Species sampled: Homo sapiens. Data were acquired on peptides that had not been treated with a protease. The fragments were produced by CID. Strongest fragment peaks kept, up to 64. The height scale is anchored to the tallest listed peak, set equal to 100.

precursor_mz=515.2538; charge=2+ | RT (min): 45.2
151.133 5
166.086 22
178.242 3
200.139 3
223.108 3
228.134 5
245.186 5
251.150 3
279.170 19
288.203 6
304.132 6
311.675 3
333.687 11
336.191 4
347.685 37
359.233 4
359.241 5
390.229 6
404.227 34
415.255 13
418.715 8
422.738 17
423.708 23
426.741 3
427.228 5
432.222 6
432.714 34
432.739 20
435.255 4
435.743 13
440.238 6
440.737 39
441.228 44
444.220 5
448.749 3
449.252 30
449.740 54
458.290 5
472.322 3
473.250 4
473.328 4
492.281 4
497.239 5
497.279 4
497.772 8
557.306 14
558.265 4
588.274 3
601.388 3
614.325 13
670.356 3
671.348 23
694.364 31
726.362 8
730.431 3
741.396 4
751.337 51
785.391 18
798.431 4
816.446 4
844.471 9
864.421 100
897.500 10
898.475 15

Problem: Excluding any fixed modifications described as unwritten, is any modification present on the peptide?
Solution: No.

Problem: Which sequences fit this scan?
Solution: TRADSGYLF
P(correct): 99%

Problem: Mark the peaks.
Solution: y1+ at 166.086; y2+ at 279.170; b4+ at 444.220; b6+ at 588.274; b7+ at 751.337; b8+ at 864.421; b8++ at 432.714; b8-H2O++ at 423.708

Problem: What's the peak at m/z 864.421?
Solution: The ion b8+ gives the peak at m/z 864.421; it corresponds to the first 8 residues (TRADSGYL), charge 1+.